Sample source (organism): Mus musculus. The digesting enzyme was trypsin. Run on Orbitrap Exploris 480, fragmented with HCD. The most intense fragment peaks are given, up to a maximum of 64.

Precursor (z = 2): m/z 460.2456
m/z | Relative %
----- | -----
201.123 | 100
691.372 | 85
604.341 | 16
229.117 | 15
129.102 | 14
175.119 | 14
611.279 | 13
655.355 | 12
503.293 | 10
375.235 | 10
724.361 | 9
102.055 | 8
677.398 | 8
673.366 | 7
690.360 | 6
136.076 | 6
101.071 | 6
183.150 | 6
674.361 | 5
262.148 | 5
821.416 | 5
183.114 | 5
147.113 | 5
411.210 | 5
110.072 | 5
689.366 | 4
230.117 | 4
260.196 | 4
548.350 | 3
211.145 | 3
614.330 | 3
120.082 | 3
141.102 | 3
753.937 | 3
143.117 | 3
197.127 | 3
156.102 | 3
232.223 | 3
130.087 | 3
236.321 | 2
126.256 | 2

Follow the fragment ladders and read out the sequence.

The precursor is at m/z 460.2456, its charge is 2+, and its neutral mass is 918.477 Da.

y ladder (C-terminus first), start = water + proton (19.018):
y1 175.119: +156.101 = R
y2 262.148: +87.029 = S
y3 375.235: +113.087 = L/I
y4 503.293: +128.058 = Q
y5 604.341: +101.048 = T
y6 691.372: +87.031 = S
Final y -> MH+: 228.11 = a gap consistent with D + L/I, or E + V, or M + P

So far the sequence reads <228.11>STQLSR, with masses in place of the unread parts. L = Leu or Ile.

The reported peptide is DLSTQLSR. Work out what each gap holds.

Gap 228.11 -> DL (228.111)
Whole peptide: calculated 918.477 Da, measured 918.477.

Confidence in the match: very strong
Peak assignments:
m/z 175.119: y1 +R
m/z 262.148: y2 +S
m/z 375.235: y3 +L
m/z 503.293: y4 +Q
m/z 604.341: y5 +T
m/z 691.372: y6 +S
m/z 229.117: b2 +DL
m/z 673.366: y6-H2O
m/z 201.123: a2
m/z 101.071: immonium Q